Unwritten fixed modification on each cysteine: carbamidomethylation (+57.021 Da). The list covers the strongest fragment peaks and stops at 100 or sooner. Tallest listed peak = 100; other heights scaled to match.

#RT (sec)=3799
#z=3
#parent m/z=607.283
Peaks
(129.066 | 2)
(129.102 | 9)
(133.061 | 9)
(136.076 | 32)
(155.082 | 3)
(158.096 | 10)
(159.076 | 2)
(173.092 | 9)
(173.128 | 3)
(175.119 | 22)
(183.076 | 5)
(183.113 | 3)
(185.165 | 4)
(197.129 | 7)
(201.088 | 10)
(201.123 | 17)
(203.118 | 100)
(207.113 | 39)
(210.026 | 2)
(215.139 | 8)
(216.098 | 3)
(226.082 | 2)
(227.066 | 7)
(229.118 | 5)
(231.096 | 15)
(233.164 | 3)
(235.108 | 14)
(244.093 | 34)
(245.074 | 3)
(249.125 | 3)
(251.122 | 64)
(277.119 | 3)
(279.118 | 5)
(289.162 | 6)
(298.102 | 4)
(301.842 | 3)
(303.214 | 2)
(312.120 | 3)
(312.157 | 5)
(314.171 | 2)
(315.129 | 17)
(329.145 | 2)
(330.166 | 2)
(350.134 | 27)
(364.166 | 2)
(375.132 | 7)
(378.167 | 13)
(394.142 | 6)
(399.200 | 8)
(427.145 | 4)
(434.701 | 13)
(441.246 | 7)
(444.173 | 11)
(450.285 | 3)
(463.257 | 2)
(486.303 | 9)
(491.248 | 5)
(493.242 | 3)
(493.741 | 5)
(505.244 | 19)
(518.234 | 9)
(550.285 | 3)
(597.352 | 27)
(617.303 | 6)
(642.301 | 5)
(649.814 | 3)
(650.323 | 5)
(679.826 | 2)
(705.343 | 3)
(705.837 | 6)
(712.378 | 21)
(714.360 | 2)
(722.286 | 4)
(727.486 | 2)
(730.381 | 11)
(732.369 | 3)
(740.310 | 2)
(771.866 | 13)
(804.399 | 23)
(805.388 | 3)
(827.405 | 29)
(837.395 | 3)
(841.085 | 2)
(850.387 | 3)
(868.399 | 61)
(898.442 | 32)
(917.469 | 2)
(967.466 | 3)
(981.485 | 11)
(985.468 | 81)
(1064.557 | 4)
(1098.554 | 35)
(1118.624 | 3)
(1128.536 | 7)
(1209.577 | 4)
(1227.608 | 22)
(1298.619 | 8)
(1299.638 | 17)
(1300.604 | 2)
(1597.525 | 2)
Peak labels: [(175.119, "y(1)"), (303.214, "y(2)"), (450.285, "y(3)"), (597.352, "y(4)"), (712.378, "y(5)"), (827.405, "y(6)"), (898.442, "y(7)"), (985.468, "y(8)"), (493.242, "y(8)^2"), (1098.554, "y(9)"), (1227.608, "y(10)"), (1298.619, "y(11)"), (649.814, "y(11)^2"), (279.118, "b(2)"), (394.142, "b(3)"), (722.286, "b(6)"), (967.466, "y(8)-18"), (1209.577, "y(10)-18"), (705.343, "y(12)-17^2"), (251.122, "a(2)"), (312.157, "internal ELS-18"), (314.171, "internal AEL"), (315.129, "internal DQA"), (329.145, "internal QAE"), (330.166, "internal ELS"), (375.132, "internal MDQ"), (444.173, "internal DQAE")]
Candidate: FMDQAELSADDFFKR
Estimated probability: 99%
Mods: none
Chemical formula: C81H118N20O26S
Cleavages seen: 13 of 14
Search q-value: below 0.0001
Neutral mass: 1818.827 Da
Likely co-fragmented peptide: AYDITEFLPEHPGGM[Oxidation]K (3+), giving b(2) 235.108, b(3) 350.134, y(5) 505.244, y(6) 642.301, y(8) 868.399, y(9) 981.485

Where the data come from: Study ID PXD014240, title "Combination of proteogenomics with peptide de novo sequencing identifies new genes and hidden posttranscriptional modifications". The sample is from Sordaria macrospora. Experimental condition: strain: R19027 (wild type); genotype: wild type; genome: PRJNA391581; material: mycelium; time: 7 days; medium: BMM liquid medium; method: trypsin digestion, pH 8. Peptides were generated by digestion with trypsin.